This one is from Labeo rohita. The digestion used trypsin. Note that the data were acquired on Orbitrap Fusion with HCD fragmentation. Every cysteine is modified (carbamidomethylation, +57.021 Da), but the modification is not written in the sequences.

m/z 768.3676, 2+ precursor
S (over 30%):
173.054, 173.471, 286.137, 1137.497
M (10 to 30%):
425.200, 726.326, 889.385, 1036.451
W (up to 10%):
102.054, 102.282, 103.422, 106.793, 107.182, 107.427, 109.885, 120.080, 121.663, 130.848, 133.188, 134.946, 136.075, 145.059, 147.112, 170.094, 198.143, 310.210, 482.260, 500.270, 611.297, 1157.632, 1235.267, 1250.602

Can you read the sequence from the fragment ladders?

Precursor m/z = 768.3676, charge = 2+, neutral mass = 1534.721 Da.

For the y series, read from the C-terminus and start from water plus a proton (19.018):
y1 147.112: +128.094 = K
y3 425.200: +278.088 = a gap (could be D + Y, or M + M(+15.99), in either order)
y 611.297: +186.097 = a gap (could be W, or S + V, in either order)
y 726.326: +115.029 = D
y 889.385: +163.059 = Y
y 1036.451: +147.066 = F
y 1137.497: +101.046 = T
Mass difference, last y ion to MH+: 398.23 = residues not identified by this step

b ladder, starting at 1.007 for a proton, read from the N-terminus:
b 173.054: +172.047 = a gap (could be D + G, in either order)
b 286.137: +113.083 = L/I
b 500.270: +214.133 = a gap (could be L/I + T, in either order)

The complement of y 1137.497 lies 113.10 from b 286.137: L/I

So far the sequence reads <gap 172.047>LLTFYD<gap 186.097><gap 278.088>K, with masses in place of the unread parts. Read L as L or I.

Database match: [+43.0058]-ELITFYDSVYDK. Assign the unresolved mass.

- [+43.0058]-E: calculated 172.048, observed 172.047
- SV: calculated 186.100, observed 186.097
- YD: calculated 278.090, observed 278.088
Total: 1534.719 Da calculated, 1534.721 Da from the precursor.

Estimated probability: 90%
Assignments:
m/z 147.112: y1
m/z 425.200: y3
m/z 611.297: y5
m/z 726.326: y6
m/z 889.385: y7
m/z 1036.451: y8
m/z 1137.497: y9
m/z 1250.602: y10
m/z 173.054: b1
m/z 286.137: b2
m/z 500.270: b4
m/z 482.260: b4-H2O
m/z 145.059: a1
m/z 102.054: imm(E)
m/z 120.080: imm(F)
m/z 136.075: imm(Y)